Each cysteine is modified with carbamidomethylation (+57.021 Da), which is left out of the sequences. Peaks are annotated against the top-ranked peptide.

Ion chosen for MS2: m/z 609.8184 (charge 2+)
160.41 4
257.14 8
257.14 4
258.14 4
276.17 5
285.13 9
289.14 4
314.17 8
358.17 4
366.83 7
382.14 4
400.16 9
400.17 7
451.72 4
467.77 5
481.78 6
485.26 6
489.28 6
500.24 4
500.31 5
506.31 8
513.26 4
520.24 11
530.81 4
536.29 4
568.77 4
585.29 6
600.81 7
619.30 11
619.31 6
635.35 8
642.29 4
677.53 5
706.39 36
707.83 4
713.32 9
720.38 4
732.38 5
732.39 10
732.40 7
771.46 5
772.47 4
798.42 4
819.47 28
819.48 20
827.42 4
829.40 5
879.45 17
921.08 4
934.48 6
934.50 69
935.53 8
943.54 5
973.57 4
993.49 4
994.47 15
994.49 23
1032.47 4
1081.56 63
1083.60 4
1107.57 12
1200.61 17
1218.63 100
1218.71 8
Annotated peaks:
m/z 257.14: a2
m/z 285.13: b2
m/z 382.14: b3-H2O
m/z 400.16: b3
m/z 489.28: y4-NH3
m/z 506.31: y4
m/z 600.81: precursor-H2O++
m/z 635.35: y5
m/z 706.39: y6
m/z 713.32: b6
m/z 819.47: y7
m/z 934.50: y8
m/z 1081.56: y9
m/z 1218.63: precursor
Sequence: HFDIAEIFAR
Chance of being right: 0.99
Modifications: none
Mass error: +2.4 ppm
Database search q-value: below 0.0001
Residues the ladder does not order: I7-R10

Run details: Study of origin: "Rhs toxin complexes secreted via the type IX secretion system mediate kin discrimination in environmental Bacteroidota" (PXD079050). Sampled organism(s): Chryseobacterium nematophagum. Recorded for this sample: material: culture supernatant (secreted proteins); time: overnight culture; extract: TCA precipitation. Protease for the digest: trypsin. The instrument used was timsTOF HT.